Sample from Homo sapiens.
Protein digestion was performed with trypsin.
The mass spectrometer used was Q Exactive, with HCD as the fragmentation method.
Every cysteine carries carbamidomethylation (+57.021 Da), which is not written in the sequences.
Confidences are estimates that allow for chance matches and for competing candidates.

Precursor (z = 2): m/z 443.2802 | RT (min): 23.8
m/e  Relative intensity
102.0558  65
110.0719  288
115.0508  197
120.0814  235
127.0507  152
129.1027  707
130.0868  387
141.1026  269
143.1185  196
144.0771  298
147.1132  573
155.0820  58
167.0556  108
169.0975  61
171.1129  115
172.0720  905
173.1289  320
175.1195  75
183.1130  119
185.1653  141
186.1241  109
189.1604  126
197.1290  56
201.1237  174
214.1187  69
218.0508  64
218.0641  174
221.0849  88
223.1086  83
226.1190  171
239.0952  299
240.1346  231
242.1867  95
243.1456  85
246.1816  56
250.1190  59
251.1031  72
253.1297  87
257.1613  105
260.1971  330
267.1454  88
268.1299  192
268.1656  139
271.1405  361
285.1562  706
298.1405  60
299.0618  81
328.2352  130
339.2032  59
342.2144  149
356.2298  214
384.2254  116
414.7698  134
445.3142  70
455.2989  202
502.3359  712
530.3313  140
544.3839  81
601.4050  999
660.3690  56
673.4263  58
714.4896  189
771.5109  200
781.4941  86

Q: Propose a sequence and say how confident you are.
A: NGLVK(+114.04)IK
Estimated probability: 99%

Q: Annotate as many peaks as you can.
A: y1 = 147.1132 | y2 = 260.1971 | y3 = 502.3359 | y4 = 601.4050 | y5 = 714.4896 | y6 = 771.5109 | b2 = 172.0720 | b3 = 285.1562 | b4 = 384.2254 | y1-H2O = 129.1027 | y1-NH3 = 130.0868 | y2-H2O = 242.1867 | b3-H2O = 267.1454 | b3-NH3 = 268.1299 | a2 = 144.0771 | a3 = 257.1613 | a4 = 356.2298 | int. GL-CO = 143.1185 | int. GL = 171.1129 | int. VK(+114.04) = 342.2144 | int. LVK(+114.04) = 455.2989